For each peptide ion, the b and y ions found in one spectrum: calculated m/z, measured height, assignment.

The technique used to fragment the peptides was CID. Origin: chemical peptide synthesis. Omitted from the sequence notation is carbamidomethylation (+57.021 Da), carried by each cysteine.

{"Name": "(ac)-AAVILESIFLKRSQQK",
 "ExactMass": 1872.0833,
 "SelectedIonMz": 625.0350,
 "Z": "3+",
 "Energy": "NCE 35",
 "peakList": [[185.092, 20, "b2"], [284.160, 110, "b3"], [397.245, 80, "b4"], [490.262, 10, "y4"], [510.329, 20, "b5"], [517.809, 20, "y8++"], [574.351, 20, "y9++"], [617.867, 40, "y10++"], [682.388, 210, "y11++"], [738.930, 549, "y12++"], [795.472, 999, "y13++"], [845.007, 160, "y14++"], [880.525, 90, "y15++"]]}

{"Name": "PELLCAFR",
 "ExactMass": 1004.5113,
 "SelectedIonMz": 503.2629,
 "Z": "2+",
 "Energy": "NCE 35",
 "peakList": [[175.119, 30, "y1"], [227.103, 460, "b2"], [322.187, 70, "y2"], [340.187, 320, "b3"], [390.215, 20, "y6++"], [393.224, 120, "y3"], [453.271, 120, "b4"], [553.255, 509, "y4"], [613.301, 50, "b5"], [666.339, 539, "y5"], [684.339, 40, "b6"], [779.423, 999, "y6"], [831.407, 30, "b7"], [908.466, 170, "y7"]]}

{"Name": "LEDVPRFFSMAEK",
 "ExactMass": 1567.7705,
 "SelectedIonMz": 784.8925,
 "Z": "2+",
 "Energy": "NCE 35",
 "peakList": [[243.134, 40, "b2"], [276.155, 40, "y2"], [347.193, 50, "y3"], [358.161, 120, "b3"], [429.229, 60, "b7++"], [430.205, 10, "y7++"], [457.229, 20, "b4"], [478.233, 40, "y4"], [508.255, 40, "y8++"], [546.280, 30, "b9++"], [556.781, 130, "y9++"], [565.265, 90, "y5"], [606.316, 999, "y10++"], [611.800, 20, "b10++"], [647.318, 50, "b11++"], [663.829, 460, "y11++"], [710.383, 50, "b6"], [711.840, 40, "b12++"], [712.333, 40, "y6"], [728.350, 100, "y12++"], [857.452, 30, "b7"], [859.402, 50, "y7"], [1004.520, 110, "b8"], [1015.503, 30, "y8"], [1091.552, 80, "b9"], [1112.556, 310, "y9"], [1211.624, 30, "y10"], [1222.593, 160, "b10"], [1293.630, 240, "b11"], [1326.651, 60, "y11"], [1422.672, 340, "b12"]]}

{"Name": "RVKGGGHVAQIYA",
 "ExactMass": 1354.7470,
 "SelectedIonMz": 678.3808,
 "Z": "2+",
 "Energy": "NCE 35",
 "peakList": [[253.118, 10, "y2"], [384.272, 20, "b3"], [396.235, 10, "b8++"], [431.754, 20, "b9++"], [486.749, 10, "y10++"], [494.261, 20, "y4"], [495.783, 230, "b10++"], [552.325, 659, "b11++"], [555.336, 20, "b6"], [633.857, 999, "b12++"], [664.366, 10, "y6"], [692.395, 20, "b7"], [791.464, 80, "b8"], [862.501, 60, "b9"], [972.490, 20, "y10"], [990.559, 40, "b10"], [1103.643, 20, "b11"]]}

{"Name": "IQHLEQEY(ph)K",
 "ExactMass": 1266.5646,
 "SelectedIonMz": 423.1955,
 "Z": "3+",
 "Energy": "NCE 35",
 "peakList": [[147.113, 60, "y1"], [242.150, 230, "b2"], [246.650, 60, "b4++"], [260.096, 20, "y3++"], [311.171, 939, "b5++"], [324.125, 320, "y4++"], [375.201, 440, "b6++"], [379.209, 709, "b3"], [388.647, 80, "y5++"], [390.142, 989, "y2"], [439.722, 210, "b7++"], [445.189, 250, "y6++"], [492.293, 240, "b4"], [513.718, 999, "y7++"], [519.185, 809, "y3"], [561.237, 849, "b8++"], [577.748, 749, "y8++"], [621.336, 420, "b5"], [647.244, 330, "y4"], [749.394, 80, "b6"], [776.286, 50, "y5"], [878.437, 10, "b7"], [889.370, 70, "y6"]]}

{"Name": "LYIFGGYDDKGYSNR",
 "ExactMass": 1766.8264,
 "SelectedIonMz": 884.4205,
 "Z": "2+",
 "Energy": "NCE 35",
 "peakList": [[277.155, 180, "b2"], [376.194, 120, "y3"], [390.239, 130, "b3"], [477.717, 10, "y8++"], [537.307, 30, "b4"], [539.257, 90, "y4"], [559.249, 20, "y9++"], [587.760, 80, "y10++"], [594.329, 20, "b5"], [596.279, 470, "y5"], [616.271, 290, "y11++"], [651.350, 30, "b6"], [689.805, 999, "y12++"], [724.374, 619, "y6"], [740.343, 20, "b13++"], [746.347, 999, "y13++"], [797.365, 30, "b14++"], [814.413, 70, "b7"], [827.878, 270, "y14++"], [839.401, 490, "y7"], [929.440, 130, "b8"], [954.428, 300, "y8"], [1044.467, 170, "b9"], [1117.491, 190, "y9"], [1172.562, 80, "b10"], [1174.512, 440, "y10"], [1229.584, 50, "b11"], [1231.534, 959, "y11"], [1378.602, 549, "y12"], [1392.647, 90, "b12"], [1479.679, 20, "b13"], [1491.686, 130, "y13"], [1593.722, 40, "b14"]]}

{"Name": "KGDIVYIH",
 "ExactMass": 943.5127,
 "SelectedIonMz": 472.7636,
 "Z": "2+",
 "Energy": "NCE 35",
 "peakList": [[156.077, 539, "y1"], [186.124, 20, "b2"], [269.161, 110, "y2"], [301.151, 110, "b3"], [414.235, 70, "b4"], [432.224, 190, "y3"], [513.303, 130, "b5"], [531.293, 180, "y4"], [644.377, 180, "y5"], [676.366, 160, "b6"], [759.404, 100, "y6"], [789.451, 999, "b7"], [816.425, 569, "y7"]]}

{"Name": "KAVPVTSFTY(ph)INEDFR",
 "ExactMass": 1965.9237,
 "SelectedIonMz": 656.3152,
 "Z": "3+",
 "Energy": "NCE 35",
 "peakList": [[299.208, 150, "b3"], [322.187, 180, "y2"], [340.654, 50, "y5++"], [342.208, 20, "b7++"], [396.261, 20, "b4"], [397.196, 60, "y6++"], [415.742, 20, "b8++"], [437.214, 160, "y3"], [466.266, 90, "b9++"], [495.329, 90, "b5"], [518.710, 70, "y7++"], [566.257, 240, "y4"], [569.234, 310, "y8++"], [587.781, 200, "b10++"], [596.377, 100, "b6"], [642.768, 120, "y9++"], [644.323, 999, "b11++"], [680.300, 430, "y5"], [683.409, 80, "b7"], [686.284, 70, "y10++"], [701.344, 210, "b12++"], [736.808, 100, "y11++"], [765.866, 230, "b13++"], [786.343, 30, "y12++"], [793.384, 170, "y6"], [823.379, 160, "b14++"], [830.477, 160, "b8"], [834.869, 390, "y13++"], [884.403, 60, "y14++"], [896.913, 150, "b15++"], [919.922, 20, "y15++"], [931.525, 60, "b9"], [1036.414, 130, "y7"], [1137.461, 50, "y8"], [1174.554, 140, "b10"], [1287.638, 30, "b11"]]}

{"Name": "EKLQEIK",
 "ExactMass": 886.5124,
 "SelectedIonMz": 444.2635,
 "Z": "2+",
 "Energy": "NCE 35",
 "peakList": [[147.113, 200, "y1"], [258.145, 170, "b2"], [259.153, 70, "y4++"], [260.197, 40, "y2"], [314.669, 40, "b5++"], [315.695, 80, "y5++"], [371.229, 200, "b3"], [379.742, 420, "y6++"], [389.239, 170, "y3"], [499.287, 50, "b4"], [517.298, 410, "y4"], [628.330, 40, "b5"], [630.382, 999, "y5"], [741.414, 180, "b6"], [758.477, 60, "y6"]]}

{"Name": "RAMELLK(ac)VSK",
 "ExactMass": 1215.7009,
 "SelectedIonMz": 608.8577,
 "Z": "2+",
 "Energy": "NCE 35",
 "peakList": [[228.146, 20, "b2"], [234.145, 280, "y2"], [333.213, 210, "y3"], [359.186, 90, "b3"], [365.247, 30, "y6++"], [429.768, 40, "y7++"], [442.755, 170, "b7++"], [488.229, 210, "b4"], [492.289, 40, "b8++"], [495.289, 300, "y8++"], [503.319, 210, "y4"], [535.805, 90, "b9++"], [601.313, 170, "b5"], [616.403, 50, "y5"], [714.397, 390, "b6"], [729.487, 150, "y6"], [858.529, 110, "y7"], [884.502, 899, "b7"], [983.571, 999, "b8"], [989.570, 90, "y8"], [1060.607, 80, "y9"], [1070.603, 420, "b9"]]}

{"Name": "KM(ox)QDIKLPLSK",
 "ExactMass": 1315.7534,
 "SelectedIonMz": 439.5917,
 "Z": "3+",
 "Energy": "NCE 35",
 "peakList": [[234.145, 20, "y2"], [279.186, 10, "y5++"], [343.234, 40, "y6++"], [399.776, 999, "y7++"], [444.282, 60, "y4"], [519.223, 470, "b4"], [521.319, 30, "y9++"], [542.315, 20, "b9++"], [557.366, 180, "y5"], [585.831, 30, "b10++"], [594.836, 100, "y10++"], [632.307, 30, "b5"], [685.461, 30, "y6"]]}